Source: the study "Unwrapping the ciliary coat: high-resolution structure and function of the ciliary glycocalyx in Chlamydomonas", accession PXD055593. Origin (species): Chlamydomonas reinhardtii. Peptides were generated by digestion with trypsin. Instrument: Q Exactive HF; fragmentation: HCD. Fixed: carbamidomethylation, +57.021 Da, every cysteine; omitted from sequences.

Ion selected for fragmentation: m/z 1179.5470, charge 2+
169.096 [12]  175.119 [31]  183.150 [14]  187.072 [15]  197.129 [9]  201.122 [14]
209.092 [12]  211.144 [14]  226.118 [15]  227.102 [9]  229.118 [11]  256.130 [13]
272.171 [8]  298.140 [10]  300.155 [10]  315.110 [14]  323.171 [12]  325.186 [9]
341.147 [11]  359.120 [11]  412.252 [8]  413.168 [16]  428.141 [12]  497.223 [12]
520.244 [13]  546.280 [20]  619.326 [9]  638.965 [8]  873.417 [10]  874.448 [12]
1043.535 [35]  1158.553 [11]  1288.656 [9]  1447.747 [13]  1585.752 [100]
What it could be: {"GDADLDSVPGCLDAVNNVGGWAR": 0.90}
Modifications: only the fixed ones; Calculated monoisotopic mass: 2357.0706 Da; Precursor mass error: +3.7 ppm; Backbone bonds with an ion: 6 of 22; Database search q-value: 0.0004
Assignments:
169.096 [12][?]  175.119 [31][y1]  183.150 [14][?]  187.072 [15][DA internal]  197.129 [9][VP internal]  201.122 [14][DL-CO internal]
209.092 [12][?]  211.144 [14][?]  226.118 [15][?]  227.102 [9][?]  229.118 [11][DL internal]  256.130 [13][?]
272.171 [8][?]  298.140 [10][?]  300.155 [10][ADL internal]  315.110 [14][PGC internal]  323.171 [12][?]  325.186 [9][?]
341.147 [11][?]  359.120 [11][b4]  412.252 [8][?]  413.168 [16][?]  428.141 [12][?]  497.223 [12][?]
520.244 [13][?]  546.280 [20][y5]  619.326 [9][?]  638.965 [8][?]  873.417 [10][?]  874.448 [12][?]
1043.535 [35][y10]  1158.553 [11][y11]  1288.656 [9][?]  1447.747 [13][?]  1585.752 [100][y15]